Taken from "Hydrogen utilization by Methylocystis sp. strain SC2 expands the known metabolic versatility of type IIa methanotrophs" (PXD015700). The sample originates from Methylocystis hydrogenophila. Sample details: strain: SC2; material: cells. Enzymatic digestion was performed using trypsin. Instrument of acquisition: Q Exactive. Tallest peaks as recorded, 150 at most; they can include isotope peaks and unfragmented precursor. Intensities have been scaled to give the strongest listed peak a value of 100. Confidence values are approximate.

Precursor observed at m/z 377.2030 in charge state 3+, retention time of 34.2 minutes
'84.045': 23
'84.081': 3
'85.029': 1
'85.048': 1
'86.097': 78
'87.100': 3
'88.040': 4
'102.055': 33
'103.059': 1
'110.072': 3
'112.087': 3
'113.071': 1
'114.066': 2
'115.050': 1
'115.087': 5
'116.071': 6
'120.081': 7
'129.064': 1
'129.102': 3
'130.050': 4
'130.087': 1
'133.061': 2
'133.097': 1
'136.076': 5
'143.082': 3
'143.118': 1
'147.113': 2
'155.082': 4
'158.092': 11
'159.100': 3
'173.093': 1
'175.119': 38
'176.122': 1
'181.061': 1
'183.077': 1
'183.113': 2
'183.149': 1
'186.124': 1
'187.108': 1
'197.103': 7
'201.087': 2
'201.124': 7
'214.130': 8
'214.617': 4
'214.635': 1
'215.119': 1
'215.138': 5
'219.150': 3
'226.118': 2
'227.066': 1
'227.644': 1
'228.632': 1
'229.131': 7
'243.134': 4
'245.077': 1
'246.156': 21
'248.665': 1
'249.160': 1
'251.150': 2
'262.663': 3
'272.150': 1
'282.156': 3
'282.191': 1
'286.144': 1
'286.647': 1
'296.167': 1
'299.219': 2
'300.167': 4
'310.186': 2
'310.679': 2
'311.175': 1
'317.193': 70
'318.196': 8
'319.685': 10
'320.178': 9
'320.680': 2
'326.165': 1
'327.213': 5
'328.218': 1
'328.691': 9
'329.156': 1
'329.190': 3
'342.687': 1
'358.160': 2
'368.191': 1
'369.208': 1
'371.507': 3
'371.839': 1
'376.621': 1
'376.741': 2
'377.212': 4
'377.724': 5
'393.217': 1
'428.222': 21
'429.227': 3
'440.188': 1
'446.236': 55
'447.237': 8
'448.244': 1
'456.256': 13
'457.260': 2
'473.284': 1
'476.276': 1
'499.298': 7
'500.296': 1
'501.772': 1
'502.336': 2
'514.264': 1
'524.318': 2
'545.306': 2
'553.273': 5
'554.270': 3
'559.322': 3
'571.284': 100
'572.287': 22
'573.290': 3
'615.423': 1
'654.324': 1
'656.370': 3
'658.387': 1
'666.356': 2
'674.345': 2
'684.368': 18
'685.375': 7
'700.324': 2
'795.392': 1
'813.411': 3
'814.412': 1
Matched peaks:
y1+: 175.119
y2+: 246.156
y3+: 317.193
y3++: 159.100
y4+: 446.236
y5+: 559.322
y6+: 674.345
b2+: 214.130
b3+: 327.213
b4+: 456.256
b4++: 228.632
b5+: 571.284
b5++: 286.144
b6+: 684.368
b6++: 342.687
b7+: 813.411
y1-NH3+: 158.092
y2-NH3+: 229.131
y3-NH3+: 300.167
y4-H2O+: 428.222
y4-H2O++: 214.617
b2-NH3+: 197.103
b3-NH3+: 310.186
b5-H2O+: 553.273
b6-H2O+: 666.356
b7-H2O+: 795.392
a3+: 299.219
a6+: 656.370
internal AA-CO: 115.087
internal AA: 143.082
internal EA-CO: 173.093
internal EA-H2O: 183.077
internal EA: 201.087
internal LE-CO: 215.138
internal ED-H2O: 227.066
internal LE: 243.134
internal ED: 245.077
internal LED: 358.160
internal RLED: 514.264
imm E-H2O: 84.045
imm L/I: 86.097
imm D: 88.040
imm E: 102.055
imm R-NH3: 112.087
imm E-H2O iso1: 85.048
imm L/I iso1: 87.100
imm E iso1: 103.059
y1+ iso1: 176.122
y4-H2O++ iso1: 215.119
y3+ iso1: 318.196
b3+ iso1: 328.218
y4-H2O+ iso1: 429.227
y4+ iso1: 447.237
y4+ iso2: 448.244
b4+ iso1: 457.260
b5+ iso1: 572.287
b5+ iso2: 573.290
b6+ iso1: 685.375
b7+ iso1: 814.412
Rank 1: GRLEDLEAAR, secure
PTMs: none
Bonds covered: 8 of 9